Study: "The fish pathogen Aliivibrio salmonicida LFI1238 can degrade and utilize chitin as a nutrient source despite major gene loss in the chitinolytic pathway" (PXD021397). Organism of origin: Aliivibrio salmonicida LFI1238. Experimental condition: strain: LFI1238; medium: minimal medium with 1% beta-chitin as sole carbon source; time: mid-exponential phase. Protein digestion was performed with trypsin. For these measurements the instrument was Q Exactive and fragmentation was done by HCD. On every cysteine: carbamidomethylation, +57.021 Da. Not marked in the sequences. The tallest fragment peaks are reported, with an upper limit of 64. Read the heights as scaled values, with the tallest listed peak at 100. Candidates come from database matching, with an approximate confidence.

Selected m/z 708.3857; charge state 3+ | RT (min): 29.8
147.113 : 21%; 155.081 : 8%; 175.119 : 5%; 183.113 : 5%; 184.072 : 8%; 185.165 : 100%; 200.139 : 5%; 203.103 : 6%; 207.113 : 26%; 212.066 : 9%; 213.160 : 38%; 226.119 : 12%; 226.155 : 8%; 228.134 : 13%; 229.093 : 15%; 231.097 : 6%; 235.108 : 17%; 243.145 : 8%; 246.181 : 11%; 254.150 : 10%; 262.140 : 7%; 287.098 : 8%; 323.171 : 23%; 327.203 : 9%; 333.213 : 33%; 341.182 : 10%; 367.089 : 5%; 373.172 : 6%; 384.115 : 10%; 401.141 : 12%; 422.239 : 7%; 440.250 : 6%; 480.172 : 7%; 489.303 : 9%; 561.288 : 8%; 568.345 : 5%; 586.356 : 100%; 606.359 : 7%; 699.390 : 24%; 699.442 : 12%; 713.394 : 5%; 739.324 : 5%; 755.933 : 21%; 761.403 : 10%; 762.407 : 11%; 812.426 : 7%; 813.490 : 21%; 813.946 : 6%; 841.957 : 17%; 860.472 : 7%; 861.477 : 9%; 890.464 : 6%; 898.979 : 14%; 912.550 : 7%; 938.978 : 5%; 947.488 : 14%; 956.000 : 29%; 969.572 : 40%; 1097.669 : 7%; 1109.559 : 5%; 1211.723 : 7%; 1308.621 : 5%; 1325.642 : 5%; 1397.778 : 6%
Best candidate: VLNNGDLGENKGVNLPGVSVK
Reliability: almost certain
Modified residues: none | Molecular formula: C91H155N27O31 | Monoisotopic mass: 2122.1382 Da | Mass error: -1.4 ppm | Explained intensity: 71% | Backbone bonds with an ion: 16 of 20 | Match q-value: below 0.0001 | Species: Aliivibrio salmonicida | Measured neutral mass: 2122.135 Da | Residues the ladder does not order: V1-L2, G5-D6, G8-E9, G17-V18
Marked peaks:
147.113	y1
155.081	internal-PG
185.165	a2
200.139	internal-LN-CO
213.160	b2
228.134	internal-LN
229.093	internal-NN
243.145	internal-NK
246.181	y2
254.150	internal-PGV
287.098	internal-NGD
327.203	b3
333.213	y3
341.182	internal-PGVS
401.141	internal-NNGD
440.250	internal-PGVSV
489.303	y5
568.345	y6-H2O
586.356	y6
606.359	y12²⁺
699.390	y14²⁺
699.442	y7
755.933	y15²⁺
813.490	y8
841.957	y17²⁺
890.464	y18-NH3²⁺
898.979	y18²⁺
912.550	y9
947.488	y19-NH3²⁺
956.000	y19²⁺
969.572	y10
1097.669	y11
1397.778	y14